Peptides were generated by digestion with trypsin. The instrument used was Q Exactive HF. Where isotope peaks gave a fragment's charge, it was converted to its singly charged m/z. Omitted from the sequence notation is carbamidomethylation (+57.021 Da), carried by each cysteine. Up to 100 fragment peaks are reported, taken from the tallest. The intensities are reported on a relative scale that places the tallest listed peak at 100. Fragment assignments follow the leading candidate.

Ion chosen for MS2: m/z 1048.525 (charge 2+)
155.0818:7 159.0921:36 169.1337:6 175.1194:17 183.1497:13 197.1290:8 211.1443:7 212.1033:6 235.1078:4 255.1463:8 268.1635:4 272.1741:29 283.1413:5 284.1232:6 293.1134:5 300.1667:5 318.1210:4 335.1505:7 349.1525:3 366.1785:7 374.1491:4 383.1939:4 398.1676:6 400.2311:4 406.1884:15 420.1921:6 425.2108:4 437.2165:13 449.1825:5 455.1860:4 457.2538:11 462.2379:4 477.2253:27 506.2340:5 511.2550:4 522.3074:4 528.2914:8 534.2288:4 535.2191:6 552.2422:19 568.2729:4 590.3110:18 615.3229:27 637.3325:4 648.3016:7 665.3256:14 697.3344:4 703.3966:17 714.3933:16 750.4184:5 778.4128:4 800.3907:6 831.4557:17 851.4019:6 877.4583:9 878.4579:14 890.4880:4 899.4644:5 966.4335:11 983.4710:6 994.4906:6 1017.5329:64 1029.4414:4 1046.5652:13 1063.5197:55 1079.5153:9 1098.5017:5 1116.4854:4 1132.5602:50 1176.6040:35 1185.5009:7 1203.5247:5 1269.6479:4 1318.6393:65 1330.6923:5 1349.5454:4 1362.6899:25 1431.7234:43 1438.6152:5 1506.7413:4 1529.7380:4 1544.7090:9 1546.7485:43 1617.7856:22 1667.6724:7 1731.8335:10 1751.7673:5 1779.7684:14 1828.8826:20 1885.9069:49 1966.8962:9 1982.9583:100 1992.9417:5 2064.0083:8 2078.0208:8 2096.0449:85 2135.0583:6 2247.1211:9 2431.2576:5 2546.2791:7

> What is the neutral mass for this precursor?
2095.035 Da, i.e. (m/z − 1.00728) × 2.

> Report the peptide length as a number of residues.
18 residues.

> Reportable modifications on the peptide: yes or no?
None.

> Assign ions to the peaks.
175.1194	y1
335.1505	y2
406.1884	y3
477.2253	y4
590.3110	y5
703.3966	y6
831.4557	y7
1017.5329	y8
1132.5602	y9
1318.6393	y10
1431.7234	y11
1546.7485	y12
1617.7856	y13
1731.8335	y14
1828.8826	y15
1885.9069	y16
1982.9583	y17
211.1443	b2
268.1635	b3
665.3256	b7
778.4128	b8
1079.5153	b10
1506.7413	b13
318.1210	y2-NH3
1529.7380	y12-NH3
800.3907	y13-H2O^2
983.4710	y17-NH3^2
462.2379	b5-NH3
648.3016	b7-NH3
183.1497	a2
637.3325	a7
750.4184	a8
2096.0449	parent
155.0818	int PG
212.1033	int PN
283.1413	int PNA
366.1785	int PGPN
398.1676	int PNAD
437.2165	int PGPNA
511.2550	int PNADL
552.2422	int PGPNAD
697.3344	int PNADLW
159.0921	W immonium

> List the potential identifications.
LPGPNADLWDWQLLAACR - confident, 99%